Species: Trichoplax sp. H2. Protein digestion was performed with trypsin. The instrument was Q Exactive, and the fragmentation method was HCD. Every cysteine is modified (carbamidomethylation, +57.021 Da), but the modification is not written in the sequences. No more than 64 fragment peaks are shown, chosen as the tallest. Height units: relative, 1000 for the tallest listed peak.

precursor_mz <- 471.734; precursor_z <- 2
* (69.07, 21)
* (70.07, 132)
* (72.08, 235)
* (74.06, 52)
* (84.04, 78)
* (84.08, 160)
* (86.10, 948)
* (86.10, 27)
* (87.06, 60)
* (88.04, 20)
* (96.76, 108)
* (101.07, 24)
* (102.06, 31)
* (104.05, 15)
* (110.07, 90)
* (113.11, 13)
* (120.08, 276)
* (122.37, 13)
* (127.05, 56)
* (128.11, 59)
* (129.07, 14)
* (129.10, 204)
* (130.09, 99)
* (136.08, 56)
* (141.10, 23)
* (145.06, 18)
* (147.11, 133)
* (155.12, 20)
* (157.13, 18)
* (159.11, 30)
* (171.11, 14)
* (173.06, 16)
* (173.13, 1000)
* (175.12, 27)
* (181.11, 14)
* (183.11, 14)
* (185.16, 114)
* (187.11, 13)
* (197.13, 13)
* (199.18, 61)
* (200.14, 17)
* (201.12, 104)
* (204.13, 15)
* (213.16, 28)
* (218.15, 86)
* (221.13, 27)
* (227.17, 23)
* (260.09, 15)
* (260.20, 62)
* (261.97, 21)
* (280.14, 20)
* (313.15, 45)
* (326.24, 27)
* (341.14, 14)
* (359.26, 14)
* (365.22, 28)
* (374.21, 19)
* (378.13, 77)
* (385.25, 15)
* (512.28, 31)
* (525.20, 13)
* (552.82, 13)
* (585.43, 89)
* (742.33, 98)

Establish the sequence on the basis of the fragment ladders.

For the precursor at m/z 471.734 in charge state 2+, the neutral mass is 941.453 Da.

We read the y series from the C-terminus, starting from water plus a proton (19.018):
y1 147.11: +128.09 = K
y2 218.15: +71.04 = A
y3 365.22: +147.07 = F
y4 512.28: +147.06 = F
y6 742.33: +230.05 = a gap consistent with D + D
Intact peptide (MH+) less the final y ion: 200.13 = a gap that could be L/I + S, or T + V

The steps fix [200.13][230.05]FFAK, where a mass stands for residues that they leave open.

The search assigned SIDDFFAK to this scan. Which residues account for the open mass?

SI accounts for the 200.13 gap (calc. 200.116).
DD accounts for the 230.05 gap (calc. 230.054).
Peptide mass: 941.449 Da (calculated).

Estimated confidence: 98%
Explained peaks:
84.08	K-NH3 immonium
86.10	L/I immonium
88.04	D immonium
120.08	F immonium
129.10	y1-H2O
130.09	y1-NH3
147.11	y1
173.13	a2
183.11	b2-H2O
200.14	y2-H2O
201.12	b2
218.15	y2
365.22	y3
378.13	int(DDF)
512.28	y4
525.20	int(DDFF)
742.33	y6